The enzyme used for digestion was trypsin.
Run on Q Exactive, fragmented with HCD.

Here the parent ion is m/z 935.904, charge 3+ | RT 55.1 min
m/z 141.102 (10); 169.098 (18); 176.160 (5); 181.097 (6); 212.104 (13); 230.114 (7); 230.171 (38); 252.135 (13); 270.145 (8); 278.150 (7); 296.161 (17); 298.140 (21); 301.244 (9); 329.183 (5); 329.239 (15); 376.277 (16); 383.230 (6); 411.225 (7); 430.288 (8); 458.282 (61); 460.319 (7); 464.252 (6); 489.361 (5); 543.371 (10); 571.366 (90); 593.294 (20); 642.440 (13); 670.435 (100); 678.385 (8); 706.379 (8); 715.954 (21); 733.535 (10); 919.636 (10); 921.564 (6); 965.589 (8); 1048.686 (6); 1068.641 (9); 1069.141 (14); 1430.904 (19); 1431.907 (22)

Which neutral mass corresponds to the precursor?
That works out to 2804.690 Da: (m/z − 1.00728) × 3.

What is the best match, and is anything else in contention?
(tmt)-VELVPPTPAEIPTAIQ(deam)SVK(tmt)K(tmt)
Probability: 0.98

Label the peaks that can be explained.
{"376.277": "y1 +K(tmt)", "733.535": "y2 +K(tmt)", "919.636": "y4 +SV", "460.319": "y4++", "1048.686": "y5 +Q(deam)", "1430.904": "y9", "715.954": "y9++", "1068.641": "y16++", "329.239": "b1 +(tmt)-V", "458.282": "b2 +E", "571.366": "b3 +L", "670.435": "b4 +V", "965.589": "b7 +PPT", "301.244": "a1", "430.288": "a2", "543.371": "a3", "642.440": "a4", "141.102": "int(PA-CO)", "169.098": "int(PA)", "252.135": "int(TPA-H2O)", "270.145": "int(TPA)", "278.150": "int(PPT-H2O)", "296.161": "int(PPT)", "298.140": "int(PAE)", "383.230": "int(IPTA)", "411.225": "int(PAEI)", "464.252": "int(PPTPA)", "593.294": "int(PPTPAE)", "230.171": "tag ion", "1069.141": "y16++ 13C", "1431.907": "y9 13C"}

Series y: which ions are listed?
y1, y2, y4, y5, y9 and y16.

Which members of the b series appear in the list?
b1, b2, b3, b4 and b7.

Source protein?
ATP synthase F(0) complex subunit g, mitochondrial (Atp5mg, Q9CPQ8), residues 36 to 55.

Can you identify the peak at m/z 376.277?
The ion observed at m/z 376.277 is y1. It represents the last residue (K), charge 1+.